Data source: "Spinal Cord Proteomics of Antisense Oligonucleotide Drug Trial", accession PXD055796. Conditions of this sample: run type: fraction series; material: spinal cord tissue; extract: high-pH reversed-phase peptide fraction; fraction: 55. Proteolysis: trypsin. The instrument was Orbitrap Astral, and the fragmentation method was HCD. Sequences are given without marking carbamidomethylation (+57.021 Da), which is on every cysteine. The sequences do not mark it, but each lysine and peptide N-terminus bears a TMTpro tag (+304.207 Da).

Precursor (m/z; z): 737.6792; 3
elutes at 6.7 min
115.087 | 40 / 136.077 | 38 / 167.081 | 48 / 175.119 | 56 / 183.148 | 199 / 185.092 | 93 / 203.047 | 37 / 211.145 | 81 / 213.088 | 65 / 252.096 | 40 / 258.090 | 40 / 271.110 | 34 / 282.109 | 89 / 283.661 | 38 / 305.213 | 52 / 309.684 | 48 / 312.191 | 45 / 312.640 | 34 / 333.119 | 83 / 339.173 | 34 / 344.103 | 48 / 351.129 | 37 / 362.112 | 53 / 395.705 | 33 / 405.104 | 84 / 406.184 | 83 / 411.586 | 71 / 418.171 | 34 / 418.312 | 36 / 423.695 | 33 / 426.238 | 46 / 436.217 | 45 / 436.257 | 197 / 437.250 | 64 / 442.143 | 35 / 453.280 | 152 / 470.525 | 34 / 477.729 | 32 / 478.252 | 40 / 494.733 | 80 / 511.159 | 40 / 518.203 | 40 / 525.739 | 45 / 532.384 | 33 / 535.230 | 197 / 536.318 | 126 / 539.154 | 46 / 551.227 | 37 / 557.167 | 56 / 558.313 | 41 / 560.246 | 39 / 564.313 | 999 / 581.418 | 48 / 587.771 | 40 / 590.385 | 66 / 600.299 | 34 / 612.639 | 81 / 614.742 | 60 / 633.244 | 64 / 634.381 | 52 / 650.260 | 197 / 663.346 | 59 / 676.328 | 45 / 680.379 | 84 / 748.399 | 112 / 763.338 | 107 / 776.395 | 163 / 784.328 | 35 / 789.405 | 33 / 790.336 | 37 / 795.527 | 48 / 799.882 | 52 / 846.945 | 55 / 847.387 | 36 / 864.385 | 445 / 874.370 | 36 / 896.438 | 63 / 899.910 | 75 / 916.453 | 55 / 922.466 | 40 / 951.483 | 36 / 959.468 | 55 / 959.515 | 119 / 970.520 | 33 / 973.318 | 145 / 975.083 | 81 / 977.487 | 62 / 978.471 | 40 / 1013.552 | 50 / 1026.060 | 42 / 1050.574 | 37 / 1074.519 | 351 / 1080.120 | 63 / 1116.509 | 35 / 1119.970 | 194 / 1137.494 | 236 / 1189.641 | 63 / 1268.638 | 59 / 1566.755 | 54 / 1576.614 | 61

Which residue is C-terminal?
Arginine (R)

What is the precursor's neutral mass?
2210.016 Da, where the mass equals 3 times (m/z − 1.00728).

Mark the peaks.
175.119 y1+ | 183.148 PL-CO internal | 185.092 PD-CO internal | 211.145 PL internal | 213.088 PD internal | 305.213 tag ion | 312.191 PLT internal | 344.103 CSN-H2O internal | 362.112 CSN internal | 405.104 DEC internal | 406.184 y3+ | 423.695 y7-H2O++ | 436.257 b1+ | 518.203 y4-NH3+ | 535.230 y4+ | 536.318 a2+ | 564.313 b2+ | 650.260 y5+ | 748.399 a4+ | 763.338 y6+ | 776.395 b4+ | 864.385 y7+ | 959.468 y8-H2O+ | 977.487 y8+ | 1074.519 y9+ | 1137.494 b7+

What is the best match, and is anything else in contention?
MQPDCSNPLTLDECAR, 0.99

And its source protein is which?
Tuftelin-interacting protein 11 (TFIP11, Q9UBB9), residues 387 to 402.